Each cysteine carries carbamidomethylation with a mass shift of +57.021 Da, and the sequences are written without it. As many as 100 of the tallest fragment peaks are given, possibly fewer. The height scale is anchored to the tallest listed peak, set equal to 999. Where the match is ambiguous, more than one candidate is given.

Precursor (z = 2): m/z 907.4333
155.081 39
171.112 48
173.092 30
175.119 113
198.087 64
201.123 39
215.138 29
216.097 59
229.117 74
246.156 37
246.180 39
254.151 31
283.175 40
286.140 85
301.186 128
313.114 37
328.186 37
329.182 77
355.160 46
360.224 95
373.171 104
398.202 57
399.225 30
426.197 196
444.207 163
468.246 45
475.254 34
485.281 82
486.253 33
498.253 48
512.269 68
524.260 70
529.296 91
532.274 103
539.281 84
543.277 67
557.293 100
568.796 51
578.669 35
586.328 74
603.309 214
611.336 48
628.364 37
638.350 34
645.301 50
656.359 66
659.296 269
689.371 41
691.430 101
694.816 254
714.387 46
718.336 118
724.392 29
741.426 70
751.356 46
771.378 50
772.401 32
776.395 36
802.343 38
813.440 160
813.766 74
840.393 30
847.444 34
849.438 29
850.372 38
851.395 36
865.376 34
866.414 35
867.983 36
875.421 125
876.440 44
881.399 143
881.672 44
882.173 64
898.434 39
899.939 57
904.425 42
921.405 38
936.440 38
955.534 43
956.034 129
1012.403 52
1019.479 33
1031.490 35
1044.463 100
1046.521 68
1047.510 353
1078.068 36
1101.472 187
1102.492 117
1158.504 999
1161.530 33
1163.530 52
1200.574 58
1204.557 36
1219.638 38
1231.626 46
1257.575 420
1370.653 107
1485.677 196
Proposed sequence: ASGIDLVGGYYDAGDNVK, high
Molecular formula: C79H120N20O29 | Calculated mass: 1812.8530 Da | Error: -0.5 ppm | Bond coverage: 14 of 17 | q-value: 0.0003 | Neutral mass: 1812.852 Da
Peak annotations: 246.18 -> y2, 360.22 -> y3, 475.25 -> y4, 532.27 -> y5, 603.31 -> y6, 718.34 -> y7, 881.40 -> y8, 1044.46 -> y9, 1101.47 -> y10, 1158.50 -> y11, 1257.58 -> y12, 1370.65 -> y13, 1485.68 -> y14, 216.10 -> b3, 329.18 -> b4, 444.21 -> b5, 557.29 -> b6, 656.36 -> b7, 198.09 -> b3-H2O, 426.20 -> b5-H2O, 539.28 -> b6-H2O, 638.35 -> b7-H2O, 301.19 -> a4, 529.30 -> a6, 628.36 -> a7, 898.43 -> precursor-H2O^2, 171.11 -> internal GI, 201.12 -> internal ID-CO, 229.12 -> internal ID, 286.14 -> internal GID, 328.19 -> internal DLV, 373.17 -> internal SGID, 399.23 -> internal GIDL

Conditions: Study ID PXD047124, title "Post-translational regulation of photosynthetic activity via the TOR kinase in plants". The sample analysed here came from Nicotiana benthamiana. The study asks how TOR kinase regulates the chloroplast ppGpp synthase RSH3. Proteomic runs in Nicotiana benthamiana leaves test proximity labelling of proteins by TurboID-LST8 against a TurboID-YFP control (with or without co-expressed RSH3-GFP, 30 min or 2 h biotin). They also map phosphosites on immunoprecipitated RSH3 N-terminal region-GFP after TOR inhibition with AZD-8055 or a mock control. Experimental condition: material: leaf; treatment: vehicle (DMSO). The protease here was trypsin. The peptide ions were fragmented by HCD; the mass spectrometer was Q Exactive.